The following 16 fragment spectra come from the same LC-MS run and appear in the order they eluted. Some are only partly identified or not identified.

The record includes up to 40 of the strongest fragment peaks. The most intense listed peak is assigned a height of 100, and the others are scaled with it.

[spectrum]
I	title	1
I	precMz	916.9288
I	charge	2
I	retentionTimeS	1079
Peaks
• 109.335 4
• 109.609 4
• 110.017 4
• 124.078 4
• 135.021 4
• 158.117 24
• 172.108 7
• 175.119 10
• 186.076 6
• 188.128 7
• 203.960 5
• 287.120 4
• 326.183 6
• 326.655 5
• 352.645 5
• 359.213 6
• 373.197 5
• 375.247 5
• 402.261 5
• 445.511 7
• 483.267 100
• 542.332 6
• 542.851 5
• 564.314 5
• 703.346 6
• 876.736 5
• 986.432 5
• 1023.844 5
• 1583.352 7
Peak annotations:
y1 +R	175.119
y5	483.267
b1 +[+229.1629]-E	359.213
b5	703.346
a2	402.261
Potential peptides:
* [+229.1629]-EAGSEAESSSADPGPGR - favoured

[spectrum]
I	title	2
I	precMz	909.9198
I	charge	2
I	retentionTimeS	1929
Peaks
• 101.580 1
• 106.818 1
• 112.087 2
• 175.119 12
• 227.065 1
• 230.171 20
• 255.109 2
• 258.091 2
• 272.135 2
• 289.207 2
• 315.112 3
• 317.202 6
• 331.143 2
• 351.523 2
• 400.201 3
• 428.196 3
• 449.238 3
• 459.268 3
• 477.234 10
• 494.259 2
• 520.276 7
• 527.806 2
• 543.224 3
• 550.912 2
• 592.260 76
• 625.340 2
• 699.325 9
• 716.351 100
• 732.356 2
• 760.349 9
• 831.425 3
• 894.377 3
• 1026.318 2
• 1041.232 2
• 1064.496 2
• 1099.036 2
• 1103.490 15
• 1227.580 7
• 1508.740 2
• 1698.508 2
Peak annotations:
y1 +R	175.119
y4 +GLN	459.268
y6 +PC[+57.0215]	716.351
y11	1227.580
b1 +[+229.1629]-S	317.202
b2 +C[+57.0215]	477.234
b3 +D	592.260
b5 +PA	760.349
b8 +VED	1103.490
y2-NH3	272.135
y6-NH3	699.325
a1	289.207
a2	449.238
a5	732.356
int PC[+57.0215]	258.091
int PC[+57.0215]G	315.112
int C[+57.0215]GL	331.143
int PC[+57.0215]GL	428.196
immonium R-NH3	112.087
whole tag	230.171
Potential peptides:
* [+229.1629]-SC[+57.0215]DPAVEDPC[+57.0215]GLNR - secure
Elemental formula: C70[13C]4H120N21[15N]O27S2
Bonds covered: 7 of 13
Order not shown by the fragments: P4-A5, V6-D8, P9-C10, G11-N13

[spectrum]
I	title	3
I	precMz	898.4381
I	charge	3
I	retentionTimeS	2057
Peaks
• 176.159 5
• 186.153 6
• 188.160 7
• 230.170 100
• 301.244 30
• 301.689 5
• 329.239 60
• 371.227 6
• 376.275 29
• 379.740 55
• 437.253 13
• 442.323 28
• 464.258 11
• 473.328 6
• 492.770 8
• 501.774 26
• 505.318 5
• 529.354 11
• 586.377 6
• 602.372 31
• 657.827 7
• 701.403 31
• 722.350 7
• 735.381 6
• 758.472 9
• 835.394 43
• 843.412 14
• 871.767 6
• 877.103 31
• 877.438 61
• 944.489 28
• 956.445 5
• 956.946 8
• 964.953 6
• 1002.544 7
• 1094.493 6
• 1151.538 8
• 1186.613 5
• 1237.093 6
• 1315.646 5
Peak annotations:
y1 +K[+229.1629]	376.275
y2 +E	505.318
y3 +P	602.372
y3++	301.689
y4 +R	758.472
y4++	379.740
y5++ +D	437.253
y6 +E	1002.544
y6++	501.774
b1 +[+229.1629]-V	329.239
b2 +I	442.323
b3 +S	529.354
b4 +G	586.377
b5 +D	701.403
b7 +QD	944.489
b9 +LE	1186.613
b10 +E	1315.646
y4-NH3++	371.227
y6-H2O++	492.770
a1	301.244
precursor-CH4SO+++	877.103
whole tag	230.170
precursor-CH4SO+++ isotope	877.438
Potential peptides:
* [+229.1629]-VISGDQDLEENM[+15.9949]DEDRPEK[+229.1629] - secure
Elemental formula: C105[13C]8H183N27[15N]2O44S
Bonds covered: 14 of 18
Order not shown by the fragments: Q6-D7, L8-E9, N11-D13

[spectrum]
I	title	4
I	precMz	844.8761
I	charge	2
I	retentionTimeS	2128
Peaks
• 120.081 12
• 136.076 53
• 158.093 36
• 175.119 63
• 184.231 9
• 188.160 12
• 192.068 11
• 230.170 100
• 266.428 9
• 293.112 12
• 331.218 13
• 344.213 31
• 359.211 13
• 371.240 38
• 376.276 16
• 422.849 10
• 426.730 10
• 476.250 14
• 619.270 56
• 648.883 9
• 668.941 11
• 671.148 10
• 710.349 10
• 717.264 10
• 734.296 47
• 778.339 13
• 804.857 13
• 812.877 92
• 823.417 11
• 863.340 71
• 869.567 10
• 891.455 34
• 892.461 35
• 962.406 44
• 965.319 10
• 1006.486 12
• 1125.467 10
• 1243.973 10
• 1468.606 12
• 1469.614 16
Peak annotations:
y1 +R	175.119
b1 +[+229.1629]-N	344.213
b3 +C[+57.0215]D	619.270
b4 +D	734.296
b5 +E	863.340
b6 +V	962.406
b7 +Y	1125.467
y1-NH3	158.093
y3-CH4SO	371.240
y7-CH4SO	891.455
y8-CH4SO	1006.486
b4-NH3	717.264
a2	476.250
precursor-CH4SO++	812.877
int YE	293.112
immonium Y	136.076
whole tag	230.170
y7-CH4SO isotope	892.461
Potential peptides:
* [+229.1629]-NC[+57.0215]DDEVYELM[+15.9949]R - probable
Elemental formula: C66[13C]4H110N17[15N]O26S2
Bonds covered: 7 of 10
Order not shown by the fragments: C2-D3, E8-M10

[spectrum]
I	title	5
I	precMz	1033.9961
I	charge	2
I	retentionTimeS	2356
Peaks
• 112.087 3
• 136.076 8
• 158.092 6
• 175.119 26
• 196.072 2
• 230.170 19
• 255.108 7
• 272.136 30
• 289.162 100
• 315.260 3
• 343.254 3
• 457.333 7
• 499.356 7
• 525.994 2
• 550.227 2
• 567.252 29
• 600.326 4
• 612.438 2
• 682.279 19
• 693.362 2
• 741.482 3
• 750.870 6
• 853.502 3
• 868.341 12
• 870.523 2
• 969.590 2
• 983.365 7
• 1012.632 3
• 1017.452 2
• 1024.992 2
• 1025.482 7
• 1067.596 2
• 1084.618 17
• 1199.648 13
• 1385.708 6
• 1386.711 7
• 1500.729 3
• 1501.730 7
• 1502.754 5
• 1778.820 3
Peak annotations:
y1 +R	175.119
y2 +N	289.162
y4 +YD	567.252
y5 +D	682.279
y7 +AD	868.341
y8 +D	983.365
b1 +[+229.1629]-I	343.254
b2 +R	499.356
b3 +L	612.438
b4 +E	741.482
b5 +E	870.523
b6 +V	969.590
b7 +D	1084.618
b8 +D	1199.648
b8++	600.326
b10 +AD	1385.708
b10++	693.362
b11 +D	1500.729
b11++	750.870
b13 +YD	1778.820
y1-NH3	158.092
y2-NH3	272.136
y4-NH3	550.227
b5-NH3	853.502
b7-NH3	1067.596
a1	315.260
precursor-H2O++	1024.992
precursor-NH3++	1025.482
immonium R-NH3	112.087
immonium Y	136.076
whole tag	230.170
b10 isotope	1386.711
Potential peptides:
* [+229.1629]-IRLEEVDDADDYDNR - secure
Elemental formula: C83[13C]4H136N23[15N]O34
Bonds covered: 12 of 14
Order not shown by the fragments: A9-D10, Y12-D13

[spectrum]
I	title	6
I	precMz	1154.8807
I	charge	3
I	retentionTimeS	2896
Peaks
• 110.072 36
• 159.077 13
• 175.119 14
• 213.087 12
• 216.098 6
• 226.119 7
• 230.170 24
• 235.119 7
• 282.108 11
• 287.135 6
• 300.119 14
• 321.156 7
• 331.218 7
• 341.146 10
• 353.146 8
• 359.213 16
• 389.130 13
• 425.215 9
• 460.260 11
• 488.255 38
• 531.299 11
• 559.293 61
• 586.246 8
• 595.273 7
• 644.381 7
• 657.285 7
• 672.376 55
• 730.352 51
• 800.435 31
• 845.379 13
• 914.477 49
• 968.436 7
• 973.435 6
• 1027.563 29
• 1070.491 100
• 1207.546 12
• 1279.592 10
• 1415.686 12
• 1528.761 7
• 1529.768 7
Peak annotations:
y1 +R	175.119
y3 +SY	425.215
y6 +SAF	730.352
y7 +D	845.379
y8 +Q	973.435
y9 +P	1070.491
y10 +H	1207.546
b1 +[+229.1629]-E	359.213
b2 +E	488.255
b3 +A	559.293
b4 +L	672.376
b5 +Q	800.435
b6 +N	914.477
b7 +I	1027.563
b11	1415.686
b12 +L	1528.761
y2-NH3	321.156
y10-H2O++	595.273
a1	331.218
a2	460.260
a3	531.299
a4	644.381
int SA	159.077
int PD	213.087
int SQ	216.098
int PQ	226.119
int HP	235.119
int PDS-H2O	282.108
int ASQ	287.135
int PDS	300.119
int PQD	341.146
int SADD	389.130
int PDSASQ	586.246
immonium H	110.072
whole tag	230.170
b12 isotope	1529.768
Potential peptides:
* [+229.1629]-EEALQNISADDLPDSASQAAHPQDSAFSYR - secure
Elemental formula: C144[13C]4H225N40[15N]O55
Bonds covered: 16 of 29
Order not shown by the fragments: S8-D11, P13-A20, S25-F27, S28-Y29

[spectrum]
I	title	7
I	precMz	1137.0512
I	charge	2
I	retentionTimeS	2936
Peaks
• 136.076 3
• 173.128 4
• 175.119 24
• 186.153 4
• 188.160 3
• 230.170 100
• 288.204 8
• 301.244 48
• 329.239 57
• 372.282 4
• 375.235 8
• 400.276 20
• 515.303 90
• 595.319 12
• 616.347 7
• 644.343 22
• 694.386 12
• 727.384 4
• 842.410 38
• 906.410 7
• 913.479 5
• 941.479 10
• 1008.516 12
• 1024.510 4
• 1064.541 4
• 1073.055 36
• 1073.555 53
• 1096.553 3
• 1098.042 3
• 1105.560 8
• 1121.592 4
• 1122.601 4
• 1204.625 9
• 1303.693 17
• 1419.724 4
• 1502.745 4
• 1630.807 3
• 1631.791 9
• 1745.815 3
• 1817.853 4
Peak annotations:
y1 +R	175.119
y2 +I	288.204
y3 +S	375.235
y5 +GY	595.319
y6 +V	694.386
y9 +GQE	1008.516
y10 +L	1121.592
b1 +[+229.1629]-V	329.239
b2 +A	400.276
b3 +D	515.303
b4 +E	644.343
b6 +M[+15.9949]D	906.410
y11-CH4SO	1204.625
y12-CH4SO	1303.693
b5-CH4SO	727.384
b6-CH4SO	842.410
b7-CH4SO	941.479
a1	301.244
a2	372.282
a4	616.347
immonium Y	136.076
whole tag	230.170
y10 isotope	1122.601
Potential peptides:
* [+229.1629]-VADEM[+15.9949]DVM[+15.9949]LGQEVGYSIR - secure
Elemental formula: C93[13C]4H158N23[15N]O34S2
Bonds covered: 12 of 17
Order not shown by the fragments: M5-D6, V7-M8, G10-E12, G14-Y15

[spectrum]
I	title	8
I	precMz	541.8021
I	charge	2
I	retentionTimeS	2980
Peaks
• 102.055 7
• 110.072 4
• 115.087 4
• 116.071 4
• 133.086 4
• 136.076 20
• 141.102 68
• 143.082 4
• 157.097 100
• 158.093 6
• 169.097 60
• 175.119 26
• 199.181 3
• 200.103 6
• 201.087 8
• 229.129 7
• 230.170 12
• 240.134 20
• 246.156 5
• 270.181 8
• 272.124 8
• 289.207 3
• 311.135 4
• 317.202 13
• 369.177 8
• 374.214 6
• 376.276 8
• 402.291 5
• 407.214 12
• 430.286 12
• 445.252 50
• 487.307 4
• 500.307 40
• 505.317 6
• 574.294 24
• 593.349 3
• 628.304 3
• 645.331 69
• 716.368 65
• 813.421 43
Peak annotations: no assignments
Potential peptides: no confident match

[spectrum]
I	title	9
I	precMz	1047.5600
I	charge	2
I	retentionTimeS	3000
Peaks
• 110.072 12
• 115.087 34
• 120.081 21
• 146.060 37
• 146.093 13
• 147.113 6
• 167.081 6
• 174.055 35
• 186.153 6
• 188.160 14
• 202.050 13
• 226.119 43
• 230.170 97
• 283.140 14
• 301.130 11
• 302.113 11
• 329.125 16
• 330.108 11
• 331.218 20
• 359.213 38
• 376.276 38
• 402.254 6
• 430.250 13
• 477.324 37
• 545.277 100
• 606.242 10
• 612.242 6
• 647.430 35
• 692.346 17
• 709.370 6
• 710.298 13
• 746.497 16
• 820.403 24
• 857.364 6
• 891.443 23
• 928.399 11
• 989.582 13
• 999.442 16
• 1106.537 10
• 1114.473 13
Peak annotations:
y1 +K[+229.1629]	376.276
y2 +T	477.324
y4 +GL	647.430
y5 +V	746.497
y7 +NE	989.582
b1 +[+229.1629]-E	359.213
b2 +A	430.250
b3 +D	545.277
b4 +F	692.346
b5 +Q	820.403
b6 +A	891.443
a1	331.218
a2	402.254
immonium F	120.081
whole tag	230.170
Potential peptides:
* [+229.1629]-EADFQAVDNEVGLTK[+229.1629] - secure
Elemental formula: C86[13C]8H150N20[15N]2O31
Bonds covered: 11 of 14
Order not shown by the fragments: V7-D8, N9-E10, G12-L13

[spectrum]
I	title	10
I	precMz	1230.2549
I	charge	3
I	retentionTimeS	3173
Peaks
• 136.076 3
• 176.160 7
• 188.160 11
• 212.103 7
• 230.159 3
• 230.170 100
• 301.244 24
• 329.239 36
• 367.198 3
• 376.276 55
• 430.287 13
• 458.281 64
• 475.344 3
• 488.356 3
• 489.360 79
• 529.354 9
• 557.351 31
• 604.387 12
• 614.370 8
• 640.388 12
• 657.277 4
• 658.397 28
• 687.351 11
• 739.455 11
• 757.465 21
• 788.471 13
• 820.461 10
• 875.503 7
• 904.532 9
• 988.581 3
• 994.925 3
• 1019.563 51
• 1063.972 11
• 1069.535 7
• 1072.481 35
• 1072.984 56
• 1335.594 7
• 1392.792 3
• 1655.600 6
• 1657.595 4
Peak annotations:
y1 +K[+229.1629]	376.276
y2 +I	489.360
y3 +D	604.387
y5 +SE	820.461
y16++	1072.481
y21++	1335.594
b1 +[+229.1629]-V	329.239
b2 +E	458.281
b3 +V	557.351
b4 +T	658.397
b5 +V	757.465
b6 +F	904.532
b7 +D	1019.563
y16-NH3++	1063.972
b4-H2O	640.388
b5-H2O	739.455
a1	301.244
a2	430.287
a3	529.354
int PN	212.103
int PNRC[+57.0215]E	657.277
immonium Y	136.076
whole tag	230.170
y16++ isotope	1072.984
Potential peptides:
* [+229.1629]-VEVTVFDPNSLDPNRC[+57.0215]ESC[+57.0215]YGAESEDIK[+229.1629] - probable
Elemental formula: C151[13C]8H248N38[15N]2O56S2
Bonds covered: 12 of 27
Order not shown by the fragments: P8-D12, P13-E23, S24-E25

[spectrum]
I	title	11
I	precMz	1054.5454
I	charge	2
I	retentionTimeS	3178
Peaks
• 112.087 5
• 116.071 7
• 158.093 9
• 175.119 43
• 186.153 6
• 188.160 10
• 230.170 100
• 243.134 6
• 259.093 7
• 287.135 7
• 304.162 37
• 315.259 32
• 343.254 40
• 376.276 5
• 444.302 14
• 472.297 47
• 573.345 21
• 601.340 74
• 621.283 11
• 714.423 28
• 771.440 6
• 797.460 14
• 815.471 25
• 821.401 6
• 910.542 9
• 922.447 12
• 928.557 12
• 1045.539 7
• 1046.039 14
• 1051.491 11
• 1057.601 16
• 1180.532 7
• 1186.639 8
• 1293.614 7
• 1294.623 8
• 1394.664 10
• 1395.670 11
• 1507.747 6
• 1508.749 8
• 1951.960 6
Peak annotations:
y1 +R	175.119
y2 +E	304.162
y5 +STE	621.283
y7 +SI	821.401
y8 +T	922.447
y9 +E	1051.491
y10 +E	1180.532
y11 +L	1293.614
y12 +T	1394.664
y13 +L	1507.747
b1 +[+229.1629]-L	343.254
b2 +E	472.297
b3 +E	601.340
b4 +L	714.423
b5 +T	815.471
b6 +L	928.557
b7 +E	1057.601
b8 +E	1186.639
y1-NH3	158.093
y2-NH3	287.135
b5-H2O	797.460
b6-H2O	910.542
a1	315.259
a2	444.302
a3	573.345
precursor-H2O++	1045.539
precursor-NH3++	1046.039
int EL	243.134
int EE	259.093
immonium R-NH3	112.087
whole tag	230.170
y11 isotope	1294.623
y12 isotope	1395.670
y13 isotope	1508.749
Potential peptides:
* [+229.1629]-LEELTLEETSISTEER - secure
Elemental formula: C86[13C]4H151N20[15N]O36
Bonds covered: 12 of 15
Order not shown by the fragments: S10-I11, S12-E14

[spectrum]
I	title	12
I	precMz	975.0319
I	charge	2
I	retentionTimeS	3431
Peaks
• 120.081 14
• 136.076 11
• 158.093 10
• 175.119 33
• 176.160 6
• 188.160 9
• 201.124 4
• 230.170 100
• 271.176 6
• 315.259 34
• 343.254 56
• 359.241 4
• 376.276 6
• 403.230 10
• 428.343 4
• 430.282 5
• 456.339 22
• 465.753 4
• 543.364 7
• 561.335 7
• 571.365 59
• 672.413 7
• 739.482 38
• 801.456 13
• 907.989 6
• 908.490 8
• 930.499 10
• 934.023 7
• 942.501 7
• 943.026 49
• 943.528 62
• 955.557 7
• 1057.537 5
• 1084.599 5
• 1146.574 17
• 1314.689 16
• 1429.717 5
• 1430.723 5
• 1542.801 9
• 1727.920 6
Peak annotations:
y1 +R	175.119
y3 +AL	359.241
y4 +A	430.282
y5 +L	543.364
b1 +[+229.1629]-L	343.254
b2 +L	456.339
b3 +D	571.365
b4 +T	672.413
b5 +E	801.456
b6 +E	930.499
b8 +TD	1146.574
y1-NH3	158.093
y2-NH3	271.176
y7-CH4SO	739.482
y9-CH4SO	955.557
y10-CH4SO	1084.599
y12-CH4SO	1314.689
y13-CH4SO	1429.717
y14-CH4SO	1542.801
a1	315.259
a2	428.343
precursor-CH4SO++	943.026
whole tag	230.170
precursor-CH4SO++ isotope	943.528
y13-CH4SO isotope	1430.723
Potential peptides:
* [+229.1629]-LLDTEETDLM[+15.9949]LAALR - secure
Elemental formula: C81[13C]4H146N19[15N]O29S
Bonds covered: 11 of 14
Order not shown by the fragments: T7-D8, L9-M10, A13-L14

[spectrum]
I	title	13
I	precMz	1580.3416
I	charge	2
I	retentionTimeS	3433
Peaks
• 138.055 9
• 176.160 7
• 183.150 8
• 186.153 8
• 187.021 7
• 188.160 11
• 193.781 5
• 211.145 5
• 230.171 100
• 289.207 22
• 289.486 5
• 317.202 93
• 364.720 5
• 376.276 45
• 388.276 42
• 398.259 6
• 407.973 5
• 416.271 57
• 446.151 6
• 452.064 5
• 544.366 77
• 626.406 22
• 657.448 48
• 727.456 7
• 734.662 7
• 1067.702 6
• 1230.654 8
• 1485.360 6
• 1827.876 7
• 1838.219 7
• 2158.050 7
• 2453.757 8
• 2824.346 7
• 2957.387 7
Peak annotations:
y1 +K[+229.1629]	376.276
y3 +PA	544.366
y4 +L	657.448
y10	1230.654
b1 +[+229.1629]-S	317.202
b2 +V	416.271
b4 +PL	626.406
b5 +T	727.456
b2-H2O	398.259
a1	289.207
a2	388.276
int PL-CO	183.150
int PL	211.145
whole tag	230.171
Potential peptides:
* [+229.1629]-SVPLTTASEAVEVTLSDSGGQEDLPAK[+229.1629] - probable
Elemental formula: C130[13C]8H229N31[15N]2O50
Bonds covered: 8 of 26
Order not shown by the fragments: P3-L4, T6-D17, S18-D23, P25-A26

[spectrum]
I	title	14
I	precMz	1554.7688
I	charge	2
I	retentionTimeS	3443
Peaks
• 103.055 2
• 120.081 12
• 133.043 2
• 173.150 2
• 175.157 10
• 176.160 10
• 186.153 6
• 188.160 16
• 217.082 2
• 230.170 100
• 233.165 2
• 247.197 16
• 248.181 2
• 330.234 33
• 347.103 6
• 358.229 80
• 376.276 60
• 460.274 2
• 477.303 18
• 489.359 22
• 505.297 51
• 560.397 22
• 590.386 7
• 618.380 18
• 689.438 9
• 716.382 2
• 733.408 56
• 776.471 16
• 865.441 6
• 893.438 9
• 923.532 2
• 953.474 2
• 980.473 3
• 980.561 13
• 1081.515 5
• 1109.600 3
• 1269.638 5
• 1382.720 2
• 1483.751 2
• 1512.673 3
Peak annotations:
y1 +K[+229.1629]	376.276
y2 +L	489.359
y3 +A	560.397
y4 +E	689.438
y5 +S	776.471
y6 +F	923.532
y7 +G	980.561
y8 +E	1109.600
y9 +C[+57.0215]	1269.638
y10 +L	1382.720
b1 +[+229.1629]-Q	358.229
b2 +F	505.297
b3 +L	618.380
b4 +D	733.408
b5 +C[+57.0215]	893.438
b6 +S	980.473
b7 +T	1081.515
b11	1512.673
b4-NH3	716.382
a1	330.234
a2	477.303
a3	590.386
a5	865.441
int SE	217.082
int C[+57.0215]EG	347.103
immonium F	120.081
immonium C(cam)	133.043
whole tag	230.170
Potential peptides:
* [+229.1629]-QFLDC[+57.0215]STTQSDLTLC[+57.0215]EGFSEALK[+229.1629] - secure
Elemental formula: C128[13C]8H216N30[15N]2O46S2
Bonds covered: 18 of 22
Order not shown by the fragments: T8-D11, L12-T13

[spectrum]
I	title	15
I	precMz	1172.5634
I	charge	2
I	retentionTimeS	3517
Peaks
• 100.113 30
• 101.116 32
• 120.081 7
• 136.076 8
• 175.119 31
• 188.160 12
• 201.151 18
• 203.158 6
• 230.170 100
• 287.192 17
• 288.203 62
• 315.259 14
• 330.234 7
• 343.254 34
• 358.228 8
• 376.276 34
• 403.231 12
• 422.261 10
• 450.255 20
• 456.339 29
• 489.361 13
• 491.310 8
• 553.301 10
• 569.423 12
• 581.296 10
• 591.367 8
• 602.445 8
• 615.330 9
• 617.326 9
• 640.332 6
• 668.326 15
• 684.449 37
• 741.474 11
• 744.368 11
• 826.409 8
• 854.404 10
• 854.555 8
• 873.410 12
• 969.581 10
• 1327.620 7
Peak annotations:
y1 +R	175.119
y2 +L	288.203
y3 +D	403.231
y5 +VD	617.326
b1 +[+229.1629]-G	287.192
b2 +Y	450.255
b3 +M	581.296
b4 +S	668.326
b5 +W	854.404
y15-H2O++	873.410
a2	422.261
a3	553.301
a4	640.332
a5	826.409
immonium Y	136.076
whole tag	230.170
Potential peptides:
* [+229.1629]-GYMSWITQGEVMDVDDLR - secure
Elemental formula: C99[13C]4H159N24[15N]O33S2
Bonds covered: 9 of 17
Order not shown by the fragments: I6-D13, V14-D15

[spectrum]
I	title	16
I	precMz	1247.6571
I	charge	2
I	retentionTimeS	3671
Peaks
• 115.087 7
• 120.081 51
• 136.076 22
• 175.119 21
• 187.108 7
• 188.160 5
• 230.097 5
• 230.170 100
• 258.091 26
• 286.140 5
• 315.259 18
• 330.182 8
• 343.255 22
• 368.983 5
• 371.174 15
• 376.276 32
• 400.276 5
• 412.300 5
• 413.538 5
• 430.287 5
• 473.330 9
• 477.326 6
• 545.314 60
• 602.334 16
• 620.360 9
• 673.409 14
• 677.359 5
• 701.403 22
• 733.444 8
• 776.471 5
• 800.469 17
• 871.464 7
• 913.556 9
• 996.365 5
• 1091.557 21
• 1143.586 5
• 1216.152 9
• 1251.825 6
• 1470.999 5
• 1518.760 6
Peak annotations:
y1 +R	175.119
b1 +[+229.1629]-I	343.255
b2 +S	430.287
b3 +D	545.314
b4 +G	602.334
b5 +V	701.403
b6 +V	800.469
b7 +L	913.556
y8-CH4SO	871.464
a1	315.259
a5	673.409
int EGV	286.140
immonium F	120.081
whole tag	230.170
Potential peptides:
* [+229.1629]-ISDGVVLFIDAAEGVM[+15.9949]LNTER - probable
Elemental formula: C106[13C]4H181N26[15N]O36S
Bonds covered: 8 of 20
Order not shown by the fragments: F8-E20

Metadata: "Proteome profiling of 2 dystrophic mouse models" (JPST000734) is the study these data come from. organism=Mus musculus. Recorded for this sample: strain: C57BL/6 background; material: tibialis anterior muscle; health: mixed: healthy and Duchenne muscular dystrophy models; multiplexed genotypes: wild type, mdx, mdx52 (3 mice each); fraction: IEF fraction 09. The digestion used trypsin. Acquired on Q Exactive with HCD.